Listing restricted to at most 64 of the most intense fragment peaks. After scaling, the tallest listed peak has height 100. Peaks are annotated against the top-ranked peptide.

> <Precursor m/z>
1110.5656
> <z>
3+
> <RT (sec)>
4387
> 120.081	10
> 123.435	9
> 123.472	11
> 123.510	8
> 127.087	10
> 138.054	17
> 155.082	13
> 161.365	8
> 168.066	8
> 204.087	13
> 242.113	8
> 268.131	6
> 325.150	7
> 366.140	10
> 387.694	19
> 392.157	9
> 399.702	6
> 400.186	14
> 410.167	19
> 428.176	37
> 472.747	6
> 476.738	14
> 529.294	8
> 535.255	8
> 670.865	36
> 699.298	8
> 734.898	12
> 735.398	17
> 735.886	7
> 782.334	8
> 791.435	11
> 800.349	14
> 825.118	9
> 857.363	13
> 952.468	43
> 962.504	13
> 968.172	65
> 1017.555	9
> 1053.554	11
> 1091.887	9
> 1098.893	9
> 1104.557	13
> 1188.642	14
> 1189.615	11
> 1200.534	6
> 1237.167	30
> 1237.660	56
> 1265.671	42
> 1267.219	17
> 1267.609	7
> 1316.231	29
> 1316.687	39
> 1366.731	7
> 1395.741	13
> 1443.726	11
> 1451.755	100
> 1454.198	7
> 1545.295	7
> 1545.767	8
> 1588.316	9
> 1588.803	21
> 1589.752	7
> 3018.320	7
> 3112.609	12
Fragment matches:
  387.69 y7 2+
  472.75 y9 2+ +GL
  529.29 y10 2+ +L
  670.87 y13 2+ +P[Oxidation]GI
  734.90 y15 2+ +GA
  791.44 y16 2+ +L
  1017.56 y21 2+
  1188.64 y25 2+
  1237.17 y26 2+ +P
  1265.67 y27 2+ +G
  1366.73 y29 2+ +TT
  1451.76 y31 2+ +P[Oxidation]G
  1588.32 y34 2+ +SGE
  155.08 b2 +GP
  242.11 b3 +S
  428.18 b5 +GE
  699.30 b8 +P[Oxidation]GT
  800.35 b9 +T
  857.36 b10 +G
  410.17 b5-H2O
  782.33 b9-H2O
  127.09 a2
  400.19 a5
  1104.56 p-H2O 3+
  268.13 internal-GPP[Oxidation]
  325.15 internal-GPP[Oxidation]G
  735.40 y15 2+ M+1
  1237.66 y26 2+ M+1
Assignment: GPSGEP[Oxidation]GTTGPP[Oxidation]GTAGPQGLLGAP[Oxidation]GILGLP[Oxidation]GSRGER (40%)
Observed mass: 3328.675 Da

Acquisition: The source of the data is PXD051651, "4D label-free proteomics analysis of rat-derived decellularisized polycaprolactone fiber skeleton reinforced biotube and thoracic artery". The biological material was derived from Rattus norvegicus. Conditions of this sample: material: decellularized polycaprolactone fiber reinforced biotube. enzyme=trypsin. These are HCD spectra acquired on Orbitrap Fusion.